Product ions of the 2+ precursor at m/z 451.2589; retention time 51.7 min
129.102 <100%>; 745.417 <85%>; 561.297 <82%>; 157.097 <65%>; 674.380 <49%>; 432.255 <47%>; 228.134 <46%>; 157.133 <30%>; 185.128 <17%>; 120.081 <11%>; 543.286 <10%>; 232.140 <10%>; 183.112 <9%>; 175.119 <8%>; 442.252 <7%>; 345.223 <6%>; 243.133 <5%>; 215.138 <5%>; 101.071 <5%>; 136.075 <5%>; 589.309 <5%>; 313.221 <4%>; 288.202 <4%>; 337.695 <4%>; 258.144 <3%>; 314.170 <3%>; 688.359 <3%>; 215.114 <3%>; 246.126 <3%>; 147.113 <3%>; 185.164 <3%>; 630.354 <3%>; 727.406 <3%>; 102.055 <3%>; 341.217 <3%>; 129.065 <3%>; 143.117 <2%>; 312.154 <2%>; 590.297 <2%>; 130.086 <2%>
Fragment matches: 175.119 y1, 232.140 y2, 345.223 y3, 432.255 y4, 561.297 y5, 674.380 y6, 337.695 y6^2, 745.417 y7, 157.097 b2, 228.134 b3, 341.217 b4, 215.114 y2-NH3, 543.286 y5-H2O, 129.102 a2, 313.221 a4, 442.252 precursor-H2O^2, 157.133 internal AL-CO, 185.128 internal AL, 215.138 internal LE-CO, 243.133 internal LE, 258.144 internal SLG, 314.170 internal ALE, 102.055 E immonium
Possible sequences: {"GVALESLGR": "almost certain"}
Monoisotopic mass: 900.5029 Da
Precursor error: +0.4 ppm
Backbone bonds with an ion: 7 of 8
From protein: Cytochrome c-type biogenesis protein H TPR domain-containing protein (AXG93_2528s1230, A0A176WNM6)
Observed mass: 900.503 Da
Order taken from the database: G1-V2

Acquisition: Species sampled: Marchantia polymorpha. The sample: run type: fraction series; material: thallus with rhizoids; pooled conditions: Tak-1, Tak-2, Mpfer-1, Mpmri-1; extract: strong cation exchange fractionation; fraction: SCX fraction 7. Proteolysis was carried out with trypsin. Data were collected with HCD fragmentation on Q Exactive Plus.